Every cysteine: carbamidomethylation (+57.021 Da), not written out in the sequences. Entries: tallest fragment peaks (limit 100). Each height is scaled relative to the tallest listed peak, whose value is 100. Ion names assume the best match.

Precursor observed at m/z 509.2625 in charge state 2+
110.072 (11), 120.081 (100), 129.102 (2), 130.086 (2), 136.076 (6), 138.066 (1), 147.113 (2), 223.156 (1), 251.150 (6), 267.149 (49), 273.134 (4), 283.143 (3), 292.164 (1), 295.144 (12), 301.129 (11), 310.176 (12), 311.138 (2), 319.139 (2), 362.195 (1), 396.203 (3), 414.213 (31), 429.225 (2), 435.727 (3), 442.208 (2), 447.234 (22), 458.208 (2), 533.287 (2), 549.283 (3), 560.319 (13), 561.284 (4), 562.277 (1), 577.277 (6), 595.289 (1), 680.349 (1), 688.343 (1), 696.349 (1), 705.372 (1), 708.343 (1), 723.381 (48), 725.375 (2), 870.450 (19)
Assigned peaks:
mz,ion
147.113,y1
310.176,y2
447.234,y3
560.319,y4
723.381,y5
362.195,y5^2
870.450,y6
435.727,y6^2
295.144,b2
458.208,b3
708.343,b5
129.102,y1-H2O
130.086,y1-NH3
292.164,y2-H2O
429.225,y3-H2O
267.149,a2
223.156,int(LH-CO)
251.150,int(LH)
273.134,int(HY-CO)
283.143,int(FY-CO)
301.129,int(HY)
311.138,int(FY)
414.213,int(YLH)
561.284,int(FYLH)
577.277,int(YLHY)
110.072,imm H
120.081,imm F
136.076,imm Y
What it could be:
- FFYLHYK, probability 99%
Modifications: none | Precursor error: -1.5 ppm | Intensity explained: 94% | Bonds covered: 6 of 6 | Protein: Interleukin-17 receptor D (IL17RD, Q8NFM7) | Location: 229-235 | Protein's organism: Homo sapiens

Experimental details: The sample is from Homo sapiens. The digesting enzyme was trypsin. How were the ions fragmented? By HCD.